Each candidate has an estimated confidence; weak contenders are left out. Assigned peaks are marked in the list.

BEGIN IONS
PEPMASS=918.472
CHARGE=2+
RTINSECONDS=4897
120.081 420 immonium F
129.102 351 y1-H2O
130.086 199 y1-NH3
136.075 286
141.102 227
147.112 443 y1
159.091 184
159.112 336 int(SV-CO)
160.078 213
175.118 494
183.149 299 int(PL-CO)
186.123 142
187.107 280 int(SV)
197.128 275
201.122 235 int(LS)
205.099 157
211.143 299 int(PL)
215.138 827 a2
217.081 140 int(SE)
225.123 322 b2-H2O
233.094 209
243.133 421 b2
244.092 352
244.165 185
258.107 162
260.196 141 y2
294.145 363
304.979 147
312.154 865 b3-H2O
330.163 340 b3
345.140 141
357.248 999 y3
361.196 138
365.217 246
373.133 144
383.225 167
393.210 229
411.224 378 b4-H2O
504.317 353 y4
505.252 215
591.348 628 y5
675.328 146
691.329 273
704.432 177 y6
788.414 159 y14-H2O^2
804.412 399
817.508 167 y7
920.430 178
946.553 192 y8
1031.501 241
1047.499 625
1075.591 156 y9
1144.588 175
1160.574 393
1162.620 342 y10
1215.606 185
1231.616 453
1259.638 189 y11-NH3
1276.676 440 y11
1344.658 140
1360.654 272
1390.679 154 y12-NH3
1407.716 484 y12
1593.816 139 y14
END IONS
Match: ELSVMNSEELISFPLK (prob. 0.99)
Elemental formula: C82H134N18O27S
Backbone bonds with an ion: 14 of 15
Taxon: Mus musculus
Observed mass: 1834.929 Da

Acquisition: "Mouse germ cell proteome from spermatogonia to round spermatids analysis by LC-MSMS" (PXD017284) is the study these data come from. Organism of origin: Mus musculus. Lysis in urea/thiourea/SDS buffer, DTT reduction, IAM alkylation, trypsin digestion; high-pH reversed-phase fractionation into five fractions; Ultimate 3000 nanoLC with Q Exactive HF data-dependent MS/MS. Sample details: material: male germ cells; fraction: fraction 2. Protein cleavage by trypsin. Peptides were fragmented with HCD and the spectra were recorded on Q Exactive HF.